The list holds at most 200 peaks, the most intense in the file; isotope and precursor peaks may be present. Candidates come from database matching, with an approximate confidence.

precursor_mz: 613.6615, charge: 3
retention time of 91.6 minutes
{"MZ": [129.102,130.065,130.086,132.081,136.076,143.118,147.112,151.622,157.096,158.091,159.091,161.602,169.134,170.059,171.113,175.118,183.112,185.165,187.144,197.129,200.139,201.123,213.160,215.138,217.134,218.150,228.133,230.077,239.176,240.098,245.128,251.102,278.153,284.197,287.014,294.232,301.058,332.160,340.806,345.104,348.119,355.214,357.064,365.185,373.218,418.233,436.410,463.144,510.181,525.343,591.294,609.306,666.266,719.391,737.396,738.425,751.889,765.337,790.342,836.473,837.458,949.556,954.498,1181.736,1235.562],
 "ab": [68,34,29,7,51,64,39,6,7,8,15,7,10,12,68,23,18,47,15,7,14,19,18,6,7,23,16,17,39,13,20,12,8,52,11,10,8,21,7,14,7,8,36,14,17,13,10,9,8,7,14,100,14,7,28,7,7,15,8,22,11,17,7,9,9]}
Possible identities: {"GLLVGGDDYLVKPFSMK": "confident"}
Molecular formula: C85H135N19O24S
Theoretical neutral mass: 1837.9648 Da
Mass error: -1.2 ppm
Matched intensity: 57%
Cleavages seen: 9 of 16
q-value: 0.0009
Protein: DNA-binding response regulator (BG04_343, A0A0B6AMR3)
Location: 90-106
Organism: Priestia megaterium
Observed mass: 1837.963 Da
Residues the ladder does not order: G1-L2, V4-Y9, P13-F14
Fragment assignments: 147.112 y1+, 278.153 y2+, 365.185 y3+, 609.306 y5+, 737.396 y6+, 836.473 y7+, 949.556 y8+, 171.113 b2+, 284.197 b3+, 129.102 y1-H2O+, 130.086 y1-NH3+, 591.294 y5-H2O+, 719.391 y6-H2O+, 143.118 a2+, 157.096 internal VG, 185.165 internal LV-CO, 213.160 internal LV, 217.134 internal PF-CO, 230.077 internal GGD, 245.128 internal PF, 332.160 internal PFS, 345.104 internal GGDD, 136.076 Imm-Y

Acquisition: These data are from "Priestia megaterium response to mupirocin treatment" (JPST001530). Sample: Priestia megaterium NBRC 15308 = ATCC 14581. Sample details: strain: NBRC 15308 (ATCC 14581). The digesting enzyme was trypsin. The mass spectrometer was Q Exactive.